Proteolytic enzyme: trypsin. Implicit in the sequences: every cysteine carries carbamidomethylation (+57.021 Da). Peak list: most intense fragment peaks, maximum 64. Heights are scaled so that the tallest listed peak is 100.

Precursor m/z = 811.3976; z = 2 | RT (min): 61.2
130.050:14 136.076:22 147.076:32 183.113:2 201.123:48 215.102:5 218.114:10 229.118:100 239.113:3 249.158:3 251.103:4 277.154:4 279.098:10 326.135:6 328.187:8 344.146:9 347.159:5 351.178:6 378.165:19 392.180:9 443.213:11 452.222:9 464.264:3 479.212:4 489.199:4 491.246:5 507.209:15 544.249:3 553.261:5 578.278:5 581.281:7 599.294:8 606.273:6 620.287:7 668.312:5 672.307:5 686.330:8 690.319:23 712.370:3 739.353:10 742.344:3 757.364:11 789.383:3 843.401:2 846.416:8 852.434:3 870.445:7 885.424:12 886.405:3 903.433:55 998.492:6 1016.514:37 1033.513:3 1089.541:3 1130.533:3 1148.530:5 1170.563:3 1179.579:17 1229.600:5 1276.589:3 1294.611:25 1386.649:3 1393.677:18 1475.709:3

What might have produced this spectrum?
1. VEVDYLGGVHTFSAQ (0.99)

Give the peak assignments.
| m/z | ion |
|---|---|
| 229.118 | b2 |
| 903.433 | y9 |
| 201.123 | a2 |
| 1016.514 | y10 |
| 147.076 | y1 |
| 1294.611 | y12 |
| 690.319 | y6 |
| 136.076 | Imm-Y |
| 378.165 | internal VDY |
| 1393.677 | y13 |
| 1179.579 | y11 |
| 507.209 | internal EVDY |
| 130.050 | y1-NH3 |
| 885.424 | y9-H2O |
| 443.213 | b4 |
| 218.114 | y2 |
| 279.098 | internal DY |
| 344.146 | internal EVD |
| 392.180 | internal DYL |
| 846.416 | y8 |
| 328.187 | b3 |
| 581.281 | y11-H2O++ |
| 351.178 | internal GGVH |
| 326.135 | internal EVD-H2O |
| 606.273 | b5 |
| 491.246 | internal VDYL |
| 672.307 | y6-H2O |
| 578.278 | a5 |
| 215.102 | internal VD |
| 553.261 | y5 |
| 277.154 | internal YL |
| 251.103 | internal DY-CO |
| 249.158 | internal YL-CO |
| 1475.709 | b14 |
| 239.113 | internal HT |
| 1276.589 | y12-H2O |
| 886.405 | y9-NH3 |
| 789.383 | y7 |